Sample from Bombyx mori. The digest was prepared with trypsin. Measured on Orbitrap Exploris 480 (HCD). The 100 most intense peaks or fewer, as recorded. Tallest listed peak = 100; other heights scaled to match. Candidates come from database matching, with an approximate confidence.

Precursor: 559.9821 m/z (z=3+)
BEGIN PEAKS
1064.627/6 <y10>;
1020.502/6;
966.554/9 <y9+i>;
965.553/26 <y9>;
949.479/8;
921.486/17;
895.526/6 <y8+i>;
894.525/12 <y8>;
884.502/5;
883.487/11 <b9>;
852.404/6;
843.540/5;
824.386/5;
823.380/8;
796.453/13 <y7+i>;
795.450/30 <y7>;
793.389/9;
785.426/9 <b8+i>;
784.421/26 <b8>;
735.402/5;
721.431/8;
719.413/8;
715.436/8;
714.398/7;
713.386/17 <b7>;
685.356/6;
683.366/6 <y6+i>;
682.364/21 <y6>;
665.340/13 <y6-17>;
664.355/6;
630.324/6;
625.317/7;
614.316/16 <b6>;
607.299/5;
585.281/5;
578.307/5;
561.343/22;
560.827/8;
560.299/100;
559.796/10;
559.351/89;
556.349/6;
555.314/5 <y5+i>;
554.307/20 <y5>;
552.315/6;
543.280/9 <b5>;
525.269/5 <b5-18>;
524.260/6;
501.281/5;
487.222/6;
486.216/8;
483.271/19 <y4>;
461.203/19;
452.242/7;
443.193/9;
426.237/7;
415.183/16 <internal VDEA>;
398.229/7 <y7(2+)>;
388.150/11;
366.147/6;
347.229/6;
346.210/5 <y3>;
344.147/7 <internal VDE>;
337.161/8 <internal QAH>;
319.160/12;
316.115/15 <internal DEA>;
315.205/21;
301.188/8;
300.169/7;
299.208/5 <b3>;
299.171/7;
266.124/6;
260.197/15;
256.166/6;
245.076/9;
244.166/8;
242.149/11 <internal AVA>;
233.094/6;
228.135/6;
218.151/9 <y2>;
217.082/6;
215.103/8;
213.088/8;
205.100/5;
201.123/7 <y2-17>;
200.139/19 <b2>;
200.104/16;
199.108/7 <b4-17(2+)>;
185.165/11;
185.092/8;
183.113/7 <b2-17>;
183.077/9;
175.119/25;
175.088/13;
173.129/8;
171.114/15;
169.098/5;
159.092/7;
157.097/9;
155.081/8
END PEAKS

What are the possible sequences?
1) AKVDEAVAVLQAHQAK	99%